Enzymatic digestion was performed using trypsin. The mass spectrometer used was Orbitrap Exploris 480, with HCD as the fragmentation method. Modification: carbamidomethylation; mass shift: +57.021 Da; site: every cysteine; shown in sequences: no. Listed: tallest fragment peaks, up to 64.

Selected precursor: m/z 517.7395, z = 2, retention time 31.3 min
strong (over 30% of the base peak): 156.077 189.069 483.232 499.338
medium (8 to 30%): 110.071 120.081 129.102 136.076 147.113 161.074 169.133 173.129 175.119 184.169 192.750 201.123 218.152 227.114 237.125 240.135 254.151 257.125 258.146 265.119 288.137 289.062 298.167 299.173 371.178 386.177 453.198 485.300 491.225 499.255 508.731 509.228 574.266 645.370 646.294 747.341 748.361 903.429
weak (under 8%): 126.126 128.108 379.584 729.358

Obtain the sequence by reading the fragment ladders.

For precursor m/z 517.7395 and charge 2+: neutral mass 1033.464 Da.

y-ion ladder, read starting at the C-terminus, from H2O plus a proton (19.018):
y1 156.077: +137.059 = H
y2 227.114: +71.037 = A
y? 483.232: +256.118 = maybe Q + Q
y? 646.294: +163.062 = Y
y? 747.341: +101.047 = T
y? 903.429: +156.088 = a gap that may be R, or G + V (this step gives no order)
The whole peptide (MH+) lies 131.04 above the last y ion, matching M

Series: b; read from: N-terminus; start: a proton (1.007):
b2 189.069: +188.062 = a gap that may be G + M, or S + T (this step gives no order)
b3 288.137: +99.068 = V

Given the precursor mass, the b ion at 189.069 and the y ion at 903.429 break bonds that are 57.02 apart: G

From these steps alone: MGVTY<256.118>AH.

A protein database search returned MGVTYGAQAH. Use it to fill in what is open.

Gap 256.118 -> GAQ (256.117)
Peptide mass: 1033.465 Da (calculated).

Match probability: 99%
Labelled peaks:
110.071: imm. H
136.076: imm. Y
156.077: y(1)
161.074: a(2)
173.129: internal VT-CO
189.069: b(2)
201.123: internal VT
227.114: y(2)
237.125: internal TY-CO
240.135: internal GVT-H2O
257.125: internal GAQ
258.146: internal GVT
265.119: internal TY
288.137: b(3)
371.178: b(4)-H2O
483.232: y(5)
508.731: precursor-H2O^2
509.228: precursor-NH3^2
646.294: y(6)
747.341: y(7)
903.429: y(9)